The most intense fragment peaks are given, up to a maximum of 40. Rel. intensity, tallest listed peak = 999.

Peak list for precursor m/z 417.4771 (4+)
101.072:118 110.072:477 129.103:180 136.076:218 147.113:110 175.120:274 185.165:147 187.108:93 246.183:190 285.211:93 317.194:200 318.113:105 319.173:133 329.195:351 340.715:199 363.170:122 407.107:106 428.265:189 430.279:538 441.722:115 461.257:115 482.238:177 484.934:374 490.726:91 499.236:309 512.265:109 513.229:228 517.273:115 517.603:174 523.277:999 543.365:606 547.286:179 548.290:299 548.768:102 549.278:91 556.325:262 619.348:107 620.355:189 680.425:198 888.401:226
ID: VDTTRHNYHLLAAR (99%)
Modified residues: none
Monoisotopic mass: 1665.8699 Da
Precursor error: +5.6 ppm
Matched intensity: 47%
Backbone bonds with an ion: 7 of 13
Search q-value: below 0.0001
Taxon: Nitratidesulfovibrio vulgaris
Observed mass: 1665.879 Da
Stretches of unproven order: T3-Y8
Fragment assignments: 175.120 y1+ +R, 317.194 y3+ +AA, 430.279 y4+ +L, 543.365 y5+ +L, 680.425 y6+ +H, 340.715 y6++, 484.934 y12+++, 523.277 y13+++ +D, 187.108 a2+, 110.072 imm. H, 136.076 imm. Y

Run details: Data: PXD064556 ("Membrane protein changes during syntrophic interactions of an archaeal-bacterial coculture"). Species in the dataset: Nitratidesulfovibrio vulgaris str. Hildenborough and Methanococcus maripaludis S2. Stationary-phase cells pelleted, washed, sonicated in Tris; 100 µg protein reduced, alkylated and trypsin-digested by protein aggregation capture; peptides analysed by EASY nanoLC1000 with Orbitrap Exploris 480 MS/MS, label-free. Sample details: material: whole cells; medium: CCMA medium, anaerobic, 37 °C; time: stationary phase. Digested with trypsin. The fragmentation method was HCD, and the measurements were made on Orbitrap Exploris 480.